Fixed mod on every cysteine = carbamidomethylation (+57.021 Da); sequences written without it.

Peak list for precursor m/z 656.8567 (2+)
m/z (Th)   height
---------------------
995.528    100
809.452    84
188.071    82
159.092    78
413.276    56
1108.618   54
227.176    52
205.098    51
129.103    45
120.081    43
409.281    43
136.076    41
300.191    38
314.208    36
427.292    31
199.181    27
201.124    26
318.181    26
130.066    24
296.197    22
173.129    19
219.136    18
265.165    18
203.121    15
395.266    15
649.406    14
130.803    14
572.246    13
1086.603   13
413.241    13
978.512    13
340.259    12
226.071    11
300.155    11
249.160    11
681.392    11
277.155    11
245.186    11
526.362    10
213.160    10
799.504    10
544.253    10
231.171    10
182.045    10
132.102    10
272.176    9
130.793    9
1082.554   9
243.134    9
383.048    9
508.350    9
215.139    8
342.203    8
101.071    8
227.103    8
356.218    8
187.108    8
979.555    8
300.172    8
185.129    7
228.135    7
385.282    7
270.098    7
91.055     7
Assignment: KPIQDVQWLW
Posterior probability: 90%
Monoisotopic mass: 1311.6976 Da
Error: +1.0 ppm
Backbone bonds with an ion: 4 of 9
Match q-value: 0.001
Organism: Homo sapiens
Residues whose order the peaks leave open: K1-V6
Peak annotations: 101.071 [immonium Q]; 159.092 [immonium W]; 205.098 [y1]; 300.172 [y2-H2O]; 318.181 [y2]; 681.392 [b6]; 809.452 [b7]; 978.512 [b8-NH3]; 995.528 [b8]; 1108.618 [b9]

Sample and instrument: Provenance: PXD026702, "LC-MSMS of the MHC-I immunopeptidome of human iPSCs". Origin (species): Homo sapiens. Conditions of this sample: strain: Fibro-iPSC; material: cells; treatment: interferon gamma; dose: 40 ng/mL; time: 72 hours; extract: MHC class I immunoprecipitation (W6/32). No protease was added before measurement. Recorded on Q Exactive HF.